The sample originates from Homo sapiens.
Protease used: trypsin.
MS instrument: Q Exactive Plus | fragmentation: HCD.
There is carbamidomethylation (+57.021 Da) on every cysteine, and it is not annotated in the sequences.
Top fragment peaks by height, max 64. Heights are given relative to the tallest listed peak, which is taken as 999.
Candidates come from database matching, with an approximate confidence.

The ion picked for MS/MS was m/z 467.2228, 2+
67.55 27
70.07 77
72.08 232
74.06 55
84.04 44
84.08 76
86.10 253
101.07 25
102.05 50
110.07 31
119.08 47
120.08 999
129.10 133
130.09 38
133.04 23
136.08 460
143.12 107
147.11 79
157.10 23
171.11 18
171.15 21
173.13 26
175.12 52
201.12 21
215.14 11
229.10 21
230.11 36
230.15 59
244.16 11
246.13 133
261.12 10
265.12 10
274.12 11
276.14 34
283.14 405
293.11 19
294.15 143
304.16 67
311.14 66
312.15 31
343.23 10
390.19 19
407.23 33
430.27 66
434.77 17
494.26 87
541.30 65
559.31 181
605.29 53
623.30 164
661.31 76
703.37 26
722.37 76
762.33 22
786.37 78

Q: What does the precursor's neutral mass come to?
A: It is 932.431 Da, since (m/z − 1.00728) × 2 gives that value.

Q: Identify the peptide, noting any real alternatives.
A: FYESIM[Oxidation]K
Est. probability: 0.99
Other candidates: n/a

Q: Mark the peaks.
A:
mz,ion
84.04,Imm-E-H2O
84.08,Imm-K-NH3
86.10,Imm-L/I
102.05,Imm-E
120.08,Imm-F
129.10,y1-H2O
130.09,y1-NH3
136.08,Imm-Y
147.11,y1
173.13,SI-CO internal
201.12,SI internal
230.15,y2-CH4SO
261.12,IM[Oxidation] internal
265.12,YE-CO internal
276.14,y2-H2O
283.14,a2
293.11,YE internal
294.15,y2
311.14,b2
312.15,y5^2
343.23,y3-CH4SO
407.23,y3
494.26,y4
559.31,y5-CH4SO
605.29,y5-H2O
623.30,y5
722.37,y6-CH4SO
786.37,y6

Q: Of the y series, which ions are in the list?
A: y1, y2, y3, y4, y5 and y6.

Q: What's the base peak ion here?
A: Peak at m/z 120.08, assigned Imm-F: the immonium ion of phenylalanine.

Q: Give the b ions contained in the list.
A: b2.

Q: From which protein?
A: Dedicator of cytokinesis protein 2 (DOCK2, Q92608), residues 1328 to 1334.